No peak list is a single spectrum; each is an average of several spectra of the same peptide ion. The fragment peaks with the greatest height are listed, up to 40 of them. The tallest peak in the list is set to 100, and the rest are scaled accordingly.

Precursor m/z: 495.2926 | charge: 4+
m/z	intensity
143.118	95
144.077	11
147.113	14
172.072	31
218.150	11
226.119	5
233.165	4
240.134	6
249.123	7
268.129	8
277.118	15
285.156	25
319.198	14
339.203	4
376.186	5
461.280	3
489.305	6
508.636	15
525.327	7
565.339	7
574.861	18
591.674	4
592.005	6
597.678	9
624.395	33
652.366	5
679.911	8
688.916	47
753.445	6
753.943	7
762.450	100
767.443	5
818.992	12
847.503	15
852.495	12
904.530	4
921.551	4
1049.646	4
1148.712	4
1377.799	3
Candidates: {"AVNGLFEVVKRIYGITAK": 0.99}
Chemical formula: C92H152N24O24
Explained intensity: 90%
Bonds covered: 14 of 17
Organism: Escherichia coli
Residues whose order the peaks leave open: A1-V2, R11-I12, G14-I15
Peak labels: 143.118 is a2; 144.077 is int. NG-28; 147.113 is y1; 172.072 is int. NG; 218.150 is y2; 249.123 is int. FE-28; 268.129 is b3-17; 277.118 is int. FE; 285.156 is b3; 319.198 is y3; 376.186 is int. FEV; 461.280 is y8^2; 489.305 is y5; 508.636 is y13^3; 525.327 is y9^2; 565.339 is y15^3; 574.861 is y10^2; 624.395 is y11^2; 652.366 is y6; 679.911 is y12-18^2; 688.916 is y12^2; 753.445 is y13-18^2; 753.943 is y13-17^2; 762.450 is y13^2; 818.992 is y14^2; 847.503 is y15^2; 904.530 is y16^2; 921.551 is y8; 1049.646 is y9; 1148.712 is y10

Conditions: Biological source: Escherichia coli. MS2 fragmentation method: HCD.